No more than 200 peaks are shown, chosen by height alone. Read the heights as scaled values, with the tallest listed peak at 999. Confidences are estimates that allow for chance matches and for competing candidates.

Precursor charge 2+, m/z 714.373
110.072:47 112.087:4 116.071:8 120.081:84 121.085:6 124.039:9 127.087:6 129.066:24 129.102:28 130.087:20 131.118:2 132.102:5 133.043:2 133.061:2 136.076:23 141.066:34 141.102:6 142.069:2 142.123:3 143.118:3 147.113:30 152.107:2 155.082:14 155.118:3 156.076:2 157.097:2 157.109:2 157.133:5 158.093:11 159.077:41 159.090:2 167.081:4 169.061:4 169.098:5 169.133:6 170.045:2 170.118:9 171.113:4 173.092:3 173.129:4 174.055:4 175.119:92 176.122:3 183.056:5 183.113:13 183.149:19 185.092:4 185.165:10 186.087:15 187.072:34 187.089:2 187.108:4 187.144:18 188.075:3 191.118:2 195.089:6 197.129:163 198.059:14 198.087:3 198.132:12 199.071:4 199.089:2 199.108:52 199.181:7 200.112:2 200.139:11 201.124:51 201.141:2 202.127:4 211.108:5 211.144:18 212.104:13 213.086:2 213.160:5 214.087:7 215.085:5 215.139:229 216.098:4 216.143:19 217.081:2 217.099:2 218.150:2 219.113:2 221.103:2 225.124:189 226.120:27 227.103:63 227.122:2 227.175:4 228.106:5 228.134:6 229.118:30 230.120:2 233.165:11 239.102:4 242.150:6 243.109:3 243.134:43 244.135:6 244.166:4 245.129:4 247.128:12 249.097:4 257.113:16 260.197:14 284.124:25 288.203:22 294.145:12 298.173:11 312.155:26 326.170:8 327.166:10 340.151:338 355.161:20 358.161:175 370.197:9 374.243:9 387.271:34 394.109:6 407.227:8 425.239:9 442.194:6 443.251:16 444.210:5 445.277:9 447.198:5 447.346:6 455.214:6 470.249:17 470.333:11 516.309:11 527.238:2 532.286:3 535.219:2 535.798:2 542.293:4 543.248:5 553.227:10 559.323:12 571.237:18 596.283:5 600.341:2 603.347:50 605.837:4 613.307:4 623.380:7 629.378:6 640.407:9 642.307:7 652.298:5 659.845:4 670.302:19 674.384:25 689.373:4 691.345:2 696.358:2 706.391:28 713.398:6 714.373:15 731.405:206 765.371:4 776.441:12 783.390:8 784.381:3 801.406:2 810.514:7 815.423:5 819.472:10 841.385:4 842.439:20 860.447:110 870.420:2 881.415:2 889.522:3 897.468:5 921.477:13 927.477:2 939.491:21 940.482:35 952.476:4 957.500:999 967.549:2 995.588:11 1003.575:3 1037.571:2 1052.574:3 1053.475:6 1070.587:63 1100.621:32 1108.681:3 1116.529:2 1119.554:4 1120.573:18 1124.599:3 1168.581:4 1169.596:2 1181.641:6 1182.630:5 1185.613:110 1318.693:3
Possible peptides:
- EIDLPEGASEVLR 99%
Chemical formula: C61H102N16O23
Matched intensity: 72%
Bonds covered: 11 of 12
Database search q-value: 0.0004
Order not fixed by the main ion series: E1-I2
Fragment ions:
Imm-R-NH3: 112.087
int. GA: 129.066
int. AS-H2O: 141.066
int. AS-H2O isotope: 142.069
y1-H2O: 157.109
y1-NH3: 158.093
int. AS: 159.077
int. EG-H2O: 169.061
y1: 175.119
y1 isotope: 176.122
int. LP-CO: 183.149
int. VL-CO: 185.165
int. EG: 187.072
int. GAS-H2O: 198.087
int. SE-H2O: 199.071
int. PE-CO: 199.108
int. PE-CO isotope: 200.112
int. ID-CO: 201.124
int. ID-CO isotope: 202.127
int. LP: 211.144
int. VL: 213.160
a2: 215.139
int. GAS: 216.098
a2 isotope: 216.143
int. SE: 217.081
b2-H2O: 225.124
int. PE: 227.103
int. PE isotope: 228.106
int. ID: 229.118
int. ID isotope: 230.120
b2: 243.134
b2 isotope: 244.135
int. PEG: 284.124
y2: 288.203
int. DLP: 326.170
b3-H2O: 340.151
int. PEGA: 355.161
b3: 358.161
y3: 387.271
int. PEGAS: 442.194
int. DLPE: 455.214
y9-H2O++: 470.249
y4: 516.309
y10++: 535.798
int. PEGASE: 571.237
y5: 603.347
y6: 674.384
precursor++: 714.373
y7: 731.405
y8-H2O: 842.439
y8: 860.447
y9-H2O: 939.491
y9-NH3: 940.482
y9: 957.500
y10-H2O: 1052.574
y10: 1070.587
y11-NH3: 1168.581
y11: 1185.613

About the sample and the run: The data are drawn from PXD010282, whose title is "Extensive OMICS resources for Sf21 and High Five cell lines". Organisms in this study: Spodoptera frugiperda and Trichoplusia ni. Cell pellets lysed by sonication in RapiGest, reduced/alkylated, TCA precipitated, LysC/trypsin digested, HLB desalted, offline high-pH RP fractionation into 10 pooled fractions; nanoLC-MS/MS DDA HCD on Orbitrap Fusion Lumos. Experimental condition: strain: Sf21; material: cells; extract: tryptic peptides, high pH reversed-phase prefractionated; method: MaxQuant Andromeda peak list, HCD FTMS. Peptides were produced with trypsin as the protease. Fragment peaks have been charge-reduced to 1+ wherever their charge could be determined.